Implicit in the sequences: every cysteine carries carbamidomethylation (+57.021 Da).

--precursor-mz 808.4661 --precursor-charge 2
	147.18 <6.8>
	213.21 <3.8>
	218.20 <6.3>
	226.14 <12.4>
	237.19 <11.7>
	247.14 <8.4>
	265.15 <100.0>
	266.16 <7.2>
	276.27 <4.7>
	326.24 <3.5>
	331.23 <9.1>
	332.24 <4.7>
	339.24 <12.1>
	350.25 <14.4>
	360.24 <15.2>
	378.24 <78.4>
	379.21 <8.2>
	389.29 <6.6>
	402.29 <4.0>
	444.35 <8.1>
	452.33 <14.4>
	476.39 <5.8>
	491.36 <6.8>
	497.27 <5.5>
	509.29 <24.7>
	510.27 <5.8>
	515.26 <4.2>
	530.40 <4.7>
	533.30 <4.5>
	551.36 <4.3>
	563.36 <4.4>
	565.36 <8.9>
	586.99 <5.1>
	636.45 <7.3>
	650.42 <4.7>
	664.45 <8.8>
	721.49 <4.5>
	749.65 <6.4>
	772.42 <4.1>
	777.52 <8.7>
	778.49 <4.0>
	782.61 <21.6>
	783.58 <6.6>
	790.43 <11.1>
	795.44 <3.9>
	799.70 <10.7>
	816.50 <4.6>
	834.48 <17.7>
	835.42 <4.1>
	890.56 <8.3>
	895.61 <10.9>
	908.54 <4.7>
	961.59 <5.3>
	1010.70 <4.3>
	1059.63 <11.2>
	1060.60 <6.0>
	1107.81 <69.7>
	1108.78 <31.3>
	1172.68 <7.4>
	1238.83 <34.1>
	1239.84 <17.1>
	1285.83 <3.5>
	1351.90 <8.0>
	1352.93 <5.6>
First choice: [+27.9949]-VHIMPDIPQIILAK (likely, 80%)
Ion assignments:
m/z 147.18: y1+
m/z 218.20: y2+
m/z 237.19: a2+
m/z 247.14: b2-H2O+
m/z 265.15: b2+
m/z 331.23: y3+
m/z 350.25: a3+
m/z 360.24: b3-H2O+
m/z 378.24: b3+
m/z 379.21: b3+ M+1
m/z 444.35: y4+
m/z 491.36: b4-H2O+
m/z 509.29: b4+
m/z 510.27: b4+ M+1
m/z 721.49: b6+
m/z 782.61: y7+
m/z 783.58: y7+ M+1
m/z 799.70: parent-H2O++
m/z 816.50: b7-H2O+
m/z 834.48: b7+
m/z 835.42: b7+ M+1
m/z 895.61: y8+
m/z 1010.70: y9+
m/z 1059.63: b9+
m/z 1060.60: b9+ M+1
m/z 1107.81: y10+
m/z 1108.78: y10+ M+1
m/z 1172.68: b10+
m/z 1238.83: y11+
m/z 1239.84: y11+ M+1
m/z 1285.83: b11+
m/z 1351.90: y12+
m/z 1352.93: y12+ M+1

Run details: The sample originates from Homo sapiens. Experimental condition: material: skeletal muscle biopsy; clinical group: healthy (no neuromuscular disorder); extract: whole tissue protein lysate, tryptic digest. The proteins underwent trypsin digestion. Fragment spectra were generated by HCD and measured on Orbitrap Fusion Lumos. The fragment scans are low resolution (about ±0.5 m/z).